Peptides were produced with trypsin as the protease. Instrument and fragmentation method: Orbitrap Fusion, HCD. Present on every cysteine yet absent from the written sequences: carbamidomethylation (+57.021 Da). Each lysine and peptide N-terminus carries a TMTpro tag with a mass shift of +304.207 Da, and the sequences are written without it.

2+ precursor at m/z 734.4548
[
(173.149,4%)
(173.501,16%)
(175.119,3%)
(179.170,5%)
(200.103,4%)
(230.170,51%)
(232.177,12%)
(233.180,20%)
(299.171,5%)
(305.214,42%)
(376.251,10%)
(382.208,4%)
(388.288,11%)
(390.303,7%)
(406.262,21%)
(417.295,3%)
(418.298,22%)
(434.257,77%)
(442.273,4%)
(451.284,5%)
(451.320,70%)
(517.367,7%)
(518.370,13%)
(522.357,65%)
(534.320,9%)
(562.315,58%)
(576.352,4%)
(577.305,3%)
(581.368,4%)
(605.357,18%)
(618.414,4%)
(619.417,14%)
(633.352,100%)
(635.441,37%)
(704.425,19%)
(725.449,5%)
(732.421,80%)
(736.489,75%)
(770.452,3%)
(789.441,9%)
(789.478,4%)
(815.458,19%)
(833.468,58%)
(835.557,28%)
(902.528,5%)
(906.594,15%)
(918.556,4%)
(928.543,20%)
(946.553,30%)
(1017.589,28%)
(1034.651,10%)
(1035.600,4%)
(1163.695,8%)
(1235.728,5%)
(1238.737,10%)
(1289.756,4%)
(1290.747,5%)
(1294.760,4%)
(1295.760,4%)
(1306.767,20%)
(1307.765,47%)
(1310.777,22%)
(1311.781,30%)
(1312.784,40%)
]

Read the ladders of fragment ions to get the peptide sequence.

The precursor has m/z 734.4548 and charge 2+, which gives a neutral mass of 1466.895 Da.

y ladder from the C-terminus, baseline water + proton = 19.018:
y1 451.320: +432.302 = K(+304.21)
y2 522.357: +71.037 = A
y3 635.441: +113.084 = L/I
y4 736.489: +101.048 = T
y5 835.557: +99.068 = V
y6 906.594: +71.037 = A
y7 1034.651: +128.057 = Q
Subtract the last y ion from the whole peptide (MH+): 433.25 = E with the terminal +304.21

We read the b series from the N-terminus, starting from a proton (1.007):
b1 434.257: +433.250 = E with the terminal +304.21
b2 562.315: +128.058 = Q
b3 633.352: +71.037 = A
b4 732.421: +99.069 = V
b5 833.468: +101.047 = T
b6 946.553: +113.085 = L/I
b7 1017.589: +71.036 = A
Last b -> MH+ - H2O (whole peptide): 432.30 = K(+304.21)

We match the spectrum to EQAVTLAK, calculated mass 1466.895 Da. The masses do not tell L from I, so that choice is not read from the ladders.

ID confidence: almost certain
Annotated peaks: int. QA = 200.103, int. QAV = 299.171, tag ion = 305.214, a1 = 406.262, b1 = 434.257, y1 = 451.320, y2 = 522.357, a2 = 534.320, b2 = 562.315, a3 = 605.357, y3-NH3 = 618.414, b3 = 633.352, y3 = 635.441, a4 = 704.425, precursor-H2O 2+ = 725.449, b4 = 732.421, y4 = 736.489, b5-H2O = 815.458, b5 = 833.468, y5 = 835.557, y6 = 906.594, a6 = 918.556, b6-H2O = 928.543, b6 = 946.553, b7 = 1017.589, y7 = 1034.651